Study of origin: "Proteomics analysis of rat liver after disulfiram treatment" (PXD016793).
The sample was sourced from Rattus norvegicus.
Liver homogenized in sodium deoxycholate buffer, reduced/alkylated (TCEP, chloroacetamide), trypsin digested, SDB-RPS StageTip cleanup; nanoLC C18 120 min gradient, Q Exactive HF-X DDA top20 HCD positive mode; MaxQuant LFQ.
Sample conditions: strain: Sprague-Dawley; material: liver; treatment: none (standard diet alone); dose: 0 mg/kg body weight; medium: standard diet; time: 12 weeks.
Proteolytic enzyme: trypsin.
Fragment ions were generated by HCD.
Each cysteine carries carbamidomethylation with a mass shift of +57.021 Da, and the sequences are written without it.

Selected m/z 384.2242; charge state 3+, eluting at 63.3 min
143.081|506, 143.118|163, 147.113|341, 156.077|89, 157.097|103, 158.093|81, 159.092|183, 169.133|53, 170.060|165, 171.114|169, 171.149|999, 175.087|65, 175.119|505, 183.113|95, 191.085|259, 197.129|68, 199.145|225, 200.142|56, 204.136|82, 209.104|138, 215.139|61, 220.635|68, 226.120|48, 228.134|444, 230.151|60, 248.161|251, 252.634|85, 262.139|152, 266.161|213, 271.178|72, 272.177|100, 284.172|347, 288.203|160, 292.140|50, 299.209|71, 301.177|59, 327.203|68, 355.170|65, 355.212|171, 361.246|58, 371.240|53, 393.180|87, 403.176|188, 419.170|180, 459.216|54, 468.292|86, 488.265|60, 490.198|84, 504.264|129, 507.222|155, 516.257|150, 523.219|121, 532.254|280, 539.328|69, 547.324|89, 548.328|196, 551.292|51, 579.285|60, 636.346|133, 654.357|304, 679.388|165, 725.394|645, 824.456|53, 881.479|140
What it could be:
1. VVAGVAS[Formyl]ALAHK (prob. 0.90)
Formula: C51H87N15O15 | Monoisotopic mass: 1149.6506 Da | Precursor mass error: +0.1 ppm | Share of listed intensity explained: 41% | Backbone bonds with an ion: 10 of 11 | Precursor neutral mass: 1149.651 Da | Order taken from the database: none
Peaks accounted for:
143.081|506 "none", 143.118|163 "none", 147.113|341 "y(1)", 156.077|89 "none", 157.097|103 "none", 158.093|81 "none", 159.092|183 "none", 169.133|53 "none", 170.060|165 "none", 171.114|169 "none", 171.149|999 "a(2)", 175.087|65 "none", 175.119|505 "none", 183.113|95 "none", 191.085|259 "none", 197.129|68 "none", 199.145|225 "b(2)", 200.142|56 "none", 204.136|82 "none", 209.104|138 "none", 215.139|61 "none", 220.635|68 "none", 226.120|48 "none", 228.134|444 "internal VAG", 230.151|60 "none", 248.161|251 "none", 252.634|85 "none", 262.139|152 "none", 266.161|213 "y(2)-18", 271.178|72 "none", 272.177|100 "none", 284.172|347 "y(2)", 288.203|160 "none", 292.140|50 "none", 299.209|71 "a(4)", 301.177|59 "none", 327.203|68 "b(4)", 355.170|65 "none", 355.212|171 "y(3)", 361.246|58 "none", 371.240|53 "none", 393.180|87 "none", 403.176|188 "none", 419.170|180 "none", 459.216|54 "none", 468.292|86 "y(4)", 488.265|60 "none", 490.198|84 "none", 504.264|129 "none", 507.222|155 "none", 516.257|150 "none", 523.219|121 "none", 532.254|280 "none", 539.328|69 "y(5)", 547.324|89 "none", 548.328|196 "none", 551.292|51 "none", 579.285|60 "none", 636.346|133 "y(6)-18", 654.357|304 "y(6)", 679.388|165 "none", 725.394|645 "y(7)", 824.456|53 "y(8)", 881.479|140 "y(9)"